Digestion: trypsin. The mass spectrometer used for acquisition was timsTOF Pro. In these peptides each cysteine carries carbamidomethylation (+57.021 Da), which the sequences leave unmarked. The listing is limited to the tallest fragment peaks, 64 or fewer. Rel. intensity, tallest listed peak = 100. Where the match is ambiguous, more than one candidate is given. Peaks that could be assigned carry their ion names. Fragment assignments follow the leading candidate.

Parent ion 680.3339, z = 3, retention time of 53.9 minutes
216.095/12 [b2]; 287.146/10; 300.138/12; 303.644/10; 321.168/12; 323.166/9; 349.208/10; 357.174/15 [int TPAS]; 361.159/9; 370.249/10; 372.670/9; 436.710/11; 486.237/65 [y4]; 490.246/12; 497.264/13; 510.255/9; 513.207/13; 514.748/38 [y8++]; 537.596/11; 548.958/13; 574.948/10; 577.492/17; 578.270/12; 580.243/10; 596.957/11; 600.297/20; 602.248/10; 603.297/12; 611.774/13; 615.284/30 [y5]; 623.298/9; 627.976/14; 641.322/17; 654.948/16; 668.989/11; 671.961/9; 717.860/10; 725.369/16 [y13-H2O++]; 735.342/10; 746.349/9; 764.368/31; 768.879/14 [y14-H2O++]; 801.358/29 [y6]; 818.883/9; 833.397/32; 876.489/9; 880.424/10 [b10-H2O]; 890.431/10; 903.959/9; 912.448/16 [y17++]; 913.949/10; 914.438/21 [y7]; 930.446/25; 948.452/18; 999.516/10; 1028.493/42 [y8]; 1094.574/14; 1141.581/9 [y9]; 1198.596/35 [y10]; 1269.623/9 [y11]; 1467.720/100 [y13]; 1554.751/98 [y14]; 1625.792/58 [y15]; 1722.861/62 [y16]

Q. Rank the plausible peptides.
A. TNTPASPTAGLNIWEHSSR [high]

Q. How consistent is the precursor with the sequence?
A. From the calculated m/z, 680.3362, an error of -3.4 ppm follows.